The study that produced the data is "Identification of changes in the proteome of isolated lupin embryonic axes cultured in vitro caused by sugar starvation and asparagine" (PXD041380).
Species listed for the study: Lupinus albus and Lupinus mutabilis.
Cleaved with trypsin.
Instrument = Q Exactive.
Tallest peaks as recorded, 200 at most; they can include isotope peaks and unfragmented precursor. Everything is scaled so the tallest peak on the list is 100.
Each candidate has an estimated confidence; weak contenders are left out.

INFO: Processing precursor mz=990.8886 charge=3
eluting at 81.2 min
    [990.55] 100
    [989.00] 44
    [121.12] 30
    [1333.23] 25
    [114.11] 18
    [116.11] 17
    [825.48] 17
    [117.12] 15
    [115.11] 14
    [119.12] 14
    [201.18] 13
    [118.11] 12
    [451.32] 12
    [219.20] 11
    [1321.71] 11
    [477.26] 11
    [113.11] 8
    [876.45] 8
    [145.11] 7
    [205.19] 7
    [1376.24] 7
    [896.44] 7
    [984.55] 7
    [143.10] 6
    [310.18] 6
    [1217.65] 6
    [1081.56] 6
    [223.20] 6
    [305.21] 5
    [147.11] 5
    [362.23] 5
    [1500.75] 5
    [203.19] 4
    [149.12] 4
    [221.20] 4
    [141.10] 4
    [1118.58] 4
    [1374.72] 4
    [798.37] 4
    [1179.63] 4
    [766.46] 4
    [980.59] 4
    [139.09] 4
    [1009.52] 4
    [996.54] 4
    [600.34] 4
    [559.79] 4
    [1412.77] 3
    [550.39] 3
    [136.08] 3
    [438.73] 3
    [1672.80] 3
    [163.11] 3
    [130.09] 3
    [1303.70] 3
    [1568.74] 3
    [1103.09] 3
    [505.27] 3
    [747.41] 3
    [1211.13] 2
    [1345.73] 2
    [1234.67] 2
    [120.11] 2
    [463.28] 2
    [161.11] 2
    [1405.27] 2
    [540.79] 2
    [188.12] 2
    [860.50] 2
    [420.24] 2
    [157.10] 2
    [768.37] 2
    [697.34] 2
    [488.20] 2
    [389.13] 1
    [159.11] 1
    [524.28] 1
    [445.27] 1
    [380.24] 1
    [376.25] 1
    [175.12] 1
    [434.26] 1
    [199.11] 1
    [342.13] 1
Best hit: [+304.2054]-GTHFEIEVK[+304.2054]PEDTISEVK[+304.2054], 99%
Monoisotopic mass: 2969.6478 Da
Bonds covered: 12 of 17
Annotated peaks: reporter (113.11), reporter (114.11), reporter (115.11), reporter (116.11), reporter (117.12), reporter (118.11), reporter (119.12), reporter (120.11), cleaved tag (305.21), int(PED) (342.13), b1 (362.23), b5(2+) (438.73), b2-H2O (445.27), y1 (451.32), b2 (463.28), y2 (550.39), b7(2+) (559.79), b3 (600.34), b4 (747.41), y4 (766.46), b9(2+) (825.48), b5 (876.45), y6 (980.59), b7 (1118.58), b16(2+) (1211.13), b8 (1217.65), y9-H2O (1303.70), y9 (1321.71)